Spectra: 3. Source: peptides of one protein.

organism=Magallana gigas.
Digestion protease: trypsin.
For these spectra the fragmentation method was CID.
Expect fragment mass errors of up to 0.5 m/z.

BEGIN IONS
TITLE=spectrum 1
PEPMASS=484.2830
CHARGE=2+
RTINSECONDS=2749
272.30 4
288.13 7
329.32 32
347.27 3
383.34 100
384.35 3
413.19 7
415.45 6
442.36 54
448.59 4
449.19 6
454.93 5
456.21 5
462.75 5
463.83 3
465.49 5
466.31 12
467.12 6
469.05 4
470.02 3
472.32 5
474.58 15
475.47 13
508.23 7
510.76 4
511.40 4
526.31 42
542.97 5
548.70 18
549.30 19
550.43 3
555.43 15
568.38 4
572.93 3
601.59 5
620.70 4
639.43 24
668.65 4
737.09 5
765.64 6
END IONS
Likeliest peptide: SDPLLLPGR
Est. probability: 99%
Alternatives: n/a
Fragment assignments:
- y(7)++, 383.34
- y(4), 442.36
- b(5), 526.31
- y(3), 329.32
- b(6), 639.43
- y(5), 555.43
- b(4), 413.19
- y(7), 765.64

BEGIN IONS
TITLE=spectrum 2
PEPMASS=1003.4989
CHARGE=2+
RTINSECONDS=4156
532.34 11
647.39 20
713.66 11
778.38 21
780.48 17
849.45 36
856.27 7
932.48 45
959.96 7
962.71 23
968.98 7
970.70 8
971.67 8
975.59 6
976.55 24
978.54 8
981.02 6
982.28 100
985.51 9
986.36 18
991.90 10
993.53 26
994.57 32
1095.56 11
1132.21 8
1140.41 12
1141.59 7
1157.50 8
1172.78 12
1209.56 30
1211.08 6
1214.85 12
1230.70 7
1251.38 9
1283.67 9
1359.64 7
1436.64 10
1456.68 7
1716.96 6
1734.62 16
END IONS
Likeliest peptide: QLAEQNLNVFAMDM(ox)IPR
Est. probability: 99%
Alternatives: n/a
Fragment assignments:
- y(7), 849.45
- precursor-H2O++, 994.57
- y(10), 1209.56
- b(9)-NH3, 993.53
- y(6), 778.38
- y(5), 647.39
- b(7)-NH3, 780.48
- y(9), 1095.56
- y(4), 532.34
- y(12), 1436.64
- y(8)-H2O, 978.54
- b(10), 1157.50
- b(13)-H2O, 1456.68
- b(12), 1359.64
- b(15)-H2O, 1716.96

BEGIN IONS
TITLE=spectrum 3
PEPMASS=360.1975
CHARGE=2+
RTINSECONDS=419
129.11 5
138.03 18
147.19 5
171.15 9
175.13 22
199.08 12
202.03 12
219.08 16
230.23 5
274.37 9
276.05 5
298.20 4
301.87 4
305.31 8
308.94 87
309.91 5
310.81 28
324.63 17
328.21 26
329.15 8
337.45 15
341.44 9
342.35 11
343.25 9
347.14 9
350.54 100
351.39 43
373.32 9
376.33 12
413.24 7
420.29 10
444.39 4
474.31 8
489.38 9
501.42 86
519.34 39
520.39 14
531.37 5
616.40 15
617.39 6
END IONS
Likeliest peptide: AM(ox)GAVVR
Est. probability: 99%
Alternatives: n/a
Fragment assignments:
- y(5), 501.42
- y(1), 175.13
- b(2), 219.08
- y(2), 274.37
- y(3), 373.32
- b(4), 347.14
- b(3), 276.05
- y(4), 444.39

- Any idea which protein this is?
  NAD(P) transhydrogenase, mitochondrial (CGI_10012611, K1QU53).

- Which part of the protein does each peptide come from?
  QLAEQNLNVFAMDMIPR (156-172), AMGAVVR (438-444), SDPLLLPGR (951-959).

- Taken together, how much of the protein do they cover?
  Coverage = 33/1269 residues = 3%.